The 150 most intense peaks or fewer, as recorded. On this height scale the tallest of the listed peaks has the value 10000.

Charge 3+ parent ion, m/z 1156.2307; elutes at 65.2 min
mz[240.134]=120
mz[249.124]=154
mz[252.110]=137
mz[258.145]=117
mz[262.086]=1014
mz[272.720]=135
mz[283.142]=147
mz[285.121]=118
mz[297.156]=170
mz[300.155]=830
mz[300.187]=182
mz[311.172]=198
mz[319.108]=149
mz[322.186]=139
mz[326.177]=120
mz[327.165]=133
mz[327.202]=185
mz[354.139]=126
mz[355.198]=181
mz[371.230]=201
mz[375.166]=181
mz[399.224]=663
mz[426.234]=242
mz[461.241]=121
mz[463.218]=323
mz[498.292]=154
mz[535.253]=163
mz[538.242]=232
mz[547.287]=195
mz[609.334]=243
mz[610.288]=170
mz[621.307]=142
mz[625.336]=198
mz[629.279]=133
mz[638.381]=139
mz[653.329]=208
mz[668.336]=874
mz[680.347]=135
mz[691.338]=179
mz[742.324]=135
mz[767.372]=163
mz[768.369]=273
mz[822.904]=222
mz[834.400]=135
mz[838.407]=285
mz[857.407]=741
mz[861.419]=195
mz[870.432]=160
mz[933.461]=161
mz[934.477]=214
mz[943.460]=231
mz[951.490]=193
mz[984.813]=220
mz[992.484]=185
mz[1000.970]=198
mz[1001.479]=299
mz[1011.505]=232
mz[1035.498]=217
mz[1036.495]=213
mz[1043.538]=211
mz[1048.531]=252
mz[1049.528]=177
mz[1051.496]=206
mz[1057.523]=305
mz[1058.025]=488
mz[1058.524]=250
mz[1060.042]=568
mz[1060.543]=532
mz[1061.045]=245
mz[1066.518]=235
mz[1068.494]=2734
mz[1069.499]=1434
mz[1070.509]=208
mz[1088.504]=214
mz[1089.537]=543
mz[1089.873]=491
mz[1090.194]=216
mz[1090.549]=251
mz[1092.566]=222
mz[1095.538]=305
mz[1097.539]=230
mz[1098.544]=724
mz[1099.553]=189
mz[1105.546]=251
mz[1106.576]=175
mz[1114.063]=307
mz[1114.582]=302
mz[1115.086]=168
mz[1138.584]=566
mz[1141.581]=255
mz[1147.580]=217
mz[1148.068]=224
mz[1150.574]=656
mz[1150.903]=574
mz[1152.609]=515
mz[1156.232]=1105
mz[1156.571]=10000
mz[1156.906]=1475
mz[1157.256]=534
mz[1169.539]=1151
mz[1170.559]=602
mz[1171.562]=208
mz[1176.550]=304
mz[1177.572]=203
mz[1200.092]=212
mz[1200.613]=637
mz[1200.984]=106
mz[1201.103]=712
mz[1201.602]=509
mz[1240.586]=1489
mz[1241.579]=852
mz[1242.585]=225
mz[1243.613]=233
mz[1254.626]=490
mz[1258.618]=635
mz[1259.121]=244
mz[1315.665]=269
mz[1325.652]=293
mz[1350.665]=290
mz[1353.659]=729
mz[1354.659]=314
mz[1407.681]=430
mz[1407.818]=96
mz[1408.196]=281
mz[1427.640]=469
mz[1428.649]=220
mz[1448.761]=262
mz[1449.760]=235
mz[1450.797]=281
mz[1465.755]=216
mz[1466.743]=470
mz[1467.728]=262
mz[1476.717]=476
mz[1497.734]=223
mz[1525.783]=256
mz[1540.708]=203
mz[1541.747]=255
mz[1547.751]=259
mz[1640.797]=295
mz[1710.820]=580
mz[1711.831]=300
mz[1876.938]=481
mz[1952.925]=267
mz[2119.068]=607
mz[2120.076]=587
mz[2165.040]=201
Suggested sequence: TVVTDHNAIDLDQAKIEDLLATPSTDTFSSAR with a sodium ion in place of a proton (+21.982 Da); the site is not settled
Confidence: toss-up, 40%
Precursor neutral mass: 3465.670 Da
Annotation:
1068.494,y10
1240.586,y12
1069.499,y10 13C
1169.539,y11
1156.232,prec^3
668.336,y6
1241.579,y12 13C
300.155,internal AID
1353.659,y13
1150.574,prec-NH3^3
1258.618,y23^2
1710.820,y16
1150.903,prec-NH3^3 13C
1058.025,b19^2 13C
1466.743,y14
1427.640,b13-NH3
1407.681,y26^2
1354.659,y13 13C
1114.063,b20^2
1057.523,b19^2
1711.831,y16 13C
1001.479,b18^2 13C
1350.665,y25^2
838.407,b8
1448.761,y14-H2O
1048.531,b19-H2O^2
1105.546,b20-NH3^2
1058.524,b19^2 13C2
1259.121,y23^2 13C
1449.760,y14-H2O 13C
1066.518,b10
943.460,b17^2
1242.585,y12 13C2
1428.649,b13-NH3 13C
934.477,b9-NH3
1200.092,b22^2
653.329,b6
1070.509,y10 13C2
371.230,internal KIE
1000.970,b18^2
951.490,b9
992.484,b18-NH3^2
300.187,b3
767.372,b7
933.461,b9-H2O
870.432,b16-NH3^2
327.165,b6^2
354.139,internal TDH

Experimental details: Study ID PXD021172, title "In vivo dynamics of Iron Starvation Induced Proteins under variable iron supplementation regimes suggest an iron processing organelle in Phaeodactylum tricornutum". Organism: Phaeodactylum tricornutum. Sample details: material: cells. The protein sample was treated with trypsin for digestion. Source instrument: Q Exactive Plus.